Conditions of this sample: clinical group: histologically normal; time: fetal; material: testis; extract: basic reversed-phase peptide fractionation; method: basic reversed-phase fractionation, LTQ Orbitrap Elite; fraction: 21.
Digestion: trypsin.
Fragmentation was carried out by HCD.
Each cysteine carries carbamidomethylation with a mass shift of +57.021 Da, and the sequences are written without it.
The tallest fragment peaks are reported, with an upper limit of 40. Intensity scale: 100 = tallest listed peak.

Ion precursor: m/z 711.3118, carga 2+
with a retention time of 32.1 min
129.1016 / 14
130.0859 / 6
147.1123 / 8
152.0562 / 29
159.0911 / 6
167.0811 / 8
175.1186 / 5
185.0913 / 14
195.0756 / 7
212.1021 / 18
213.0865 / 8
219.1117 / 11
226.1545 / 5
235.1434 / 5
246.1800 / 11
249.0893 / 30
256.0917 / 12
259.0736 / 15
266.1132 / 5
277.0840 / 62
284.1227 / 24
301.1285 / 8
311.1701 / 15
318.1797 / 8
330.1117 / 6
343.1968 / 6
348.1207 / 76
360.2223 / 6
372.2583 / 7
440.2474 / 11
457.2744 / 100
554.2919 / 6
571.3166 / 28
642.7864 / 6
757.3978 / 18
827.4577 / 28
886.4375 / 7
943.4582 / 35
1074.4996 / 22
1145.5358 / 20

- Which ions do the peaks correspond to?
  - 129.1016: y1-H2O+
- 130.0859: y1-NH3+
- 147.1123: y1+
- 159.0911: imm W
- 212.1021: NP internal
- 213.0865: b2-CH4SO+
- 246.1800: y2+
- 249.0893: a2+
- 259.0736: b2-H2O+
- 277.0840: b2+
- 284.1227: b3-CH4SO+
- 301.1285: WN internal
- 311.1701: PNV internal
- 330.1117: b3-H2O+
- 343.1968: y3-NH3+
- 348.1207: b3+
- 360.2223: y3+
- 440.2474: y4-NH3+
- 457.2744: y4+
- 554.2919: y5-NH3+
- 571.3166: y5+
- 757.3978: y6+
- 886.4375: y7+
- 943.4582: y8+
- 1074.4996: y9+
- 1145.5358: y10+

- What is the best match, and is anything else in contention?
  M(ox)EAMGEWNPNVK
Estimated confidence: 99%
Competing matches: none